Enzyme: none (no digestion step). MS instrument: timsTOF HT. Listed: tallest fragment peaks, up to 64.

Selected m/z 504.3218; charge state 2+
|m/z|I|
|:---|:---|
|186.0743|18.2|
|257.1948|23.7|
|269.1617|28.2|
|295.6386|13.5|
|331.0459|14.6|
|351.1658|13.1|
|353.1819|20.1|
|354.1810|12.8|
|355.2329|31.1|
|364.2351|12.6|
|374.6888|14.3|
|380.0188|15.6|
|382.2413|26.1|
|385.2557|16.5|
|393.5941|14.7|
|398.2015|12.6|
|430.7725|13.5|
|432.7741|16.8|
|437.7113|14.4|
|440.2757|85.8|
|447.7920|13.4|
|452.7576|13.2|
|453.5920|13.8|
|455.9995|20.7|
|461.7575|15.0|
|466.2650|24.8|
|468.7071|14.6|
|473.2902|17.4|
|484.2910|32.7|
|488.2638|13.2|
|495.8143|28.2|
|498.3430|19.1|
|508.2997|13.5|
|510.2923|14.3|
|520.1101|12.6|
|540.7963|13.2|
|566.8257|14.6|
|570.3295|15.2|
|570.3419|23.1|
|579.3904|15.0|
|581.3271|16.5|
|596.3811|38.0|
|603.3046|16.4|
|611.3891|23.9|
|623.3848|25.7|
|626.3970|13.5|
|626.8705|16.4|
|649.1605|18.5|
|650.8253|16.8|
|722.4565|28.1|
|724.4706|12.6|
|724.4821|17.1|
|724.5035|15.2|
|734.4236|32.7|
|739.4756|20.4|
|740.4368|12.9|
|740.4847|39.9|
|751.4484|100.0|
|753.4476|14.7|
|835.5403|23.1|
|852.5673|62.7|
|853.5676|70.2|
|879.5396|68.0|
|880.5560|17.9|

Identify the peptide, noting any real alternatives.
KKQLQLLH
Certainty: confident, 99%

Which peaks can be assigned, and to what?
257.19	b2
269.16	y2
355.23	internal LQL
364.24	y3-18
382.24	y3
385.26	b3
440.28	y7^2
495.81	parent-17^2
498.34	b4
623.38	y5
626.40	b5
722.46	b6-17
734.42	y6-17
739.48	b6
751.45	y6
835.54	b7-17
852.57	b7
879.54	y7

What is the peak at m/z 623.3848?
The peak at m/z 623.3848 comes from y5, that is, the last 5 residues (LQLLH), charge 1+.

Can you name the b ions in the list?
b2, b3, b4, b5, b6 and b7.

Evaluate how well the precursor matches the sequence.
Taking 504.3217 as the calculated m/z, the error equals +0.3 ppm.

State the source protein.
N-acetyltransferase family 8 member 3 (Nat8f3, Q9JIY8), residues 134 to 141 (shared; other genes: 1).